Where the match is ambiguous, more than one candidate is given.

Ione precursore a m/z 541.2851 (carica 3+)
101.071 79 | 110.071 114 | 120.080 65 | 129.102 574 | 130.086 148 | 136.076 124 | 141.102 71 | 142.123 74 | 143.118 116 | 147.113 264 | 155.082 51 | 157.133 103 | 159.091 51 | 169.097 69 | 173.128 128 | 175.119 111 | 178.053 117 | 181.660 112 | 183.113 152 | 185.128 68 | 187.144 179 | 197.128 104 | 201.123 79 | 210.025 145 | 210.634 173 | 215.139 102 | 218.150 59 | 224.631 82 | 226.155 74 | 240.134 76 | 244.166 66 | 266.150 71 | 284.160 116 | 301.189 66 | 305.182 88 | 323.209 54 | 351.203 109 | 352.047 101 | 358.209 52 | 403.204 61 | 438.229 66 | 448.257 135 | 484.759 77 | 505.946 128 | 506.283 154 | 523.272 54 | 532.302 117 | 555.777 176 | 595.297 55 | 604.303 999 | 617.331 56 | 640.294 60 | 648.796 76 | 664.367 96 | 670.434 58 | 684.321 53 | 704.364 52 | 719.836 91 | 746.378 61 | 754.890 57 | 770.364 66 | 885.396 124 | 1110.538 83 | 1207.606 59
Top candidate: LTSLPPKGSTSN[Deamidated]GYAK
How sure: highly likely, 95%
Alternative assignments: none
Chemical formula: C71H116N18O25
Explained intensity: 50%
Cleavages seen: 9 of 15
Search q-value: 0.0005
Taxon: Mus musculus
Residues whose order the peaks leave open: S3-L4, P6-K7, G8-T10, S11-N12, G13-Y14
Marked peaks:
y12++ 604.303
y1-H2O 129.102
y1 147.113
a2 187.144
y11++ 555.777
y1-NH3 130.086
immonium Y 136.076
y9 885.396
b3-H2O 284.160
b2-H2O 197.128
b2 215.139
y11 1110.538
y2-NH3 201.123
PK internal 226.155
y4 438.229
y15-NH3++ 746.378
y6 640.294
y12 1207.606
y2 218.150
y15++ 754.890
y12-H2O++ 595.297
PPK internal 323.209
y14++ 704.364

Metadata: The sample was prepared from Mus musculus. Experimental condition: material: keratinocytes; genotype: Cre-inducible TurboID-MAP3K1 transgenic. Enzyme: trypsin. Mass spectrometer Orbitrap Eclipse, fragmentation HCD.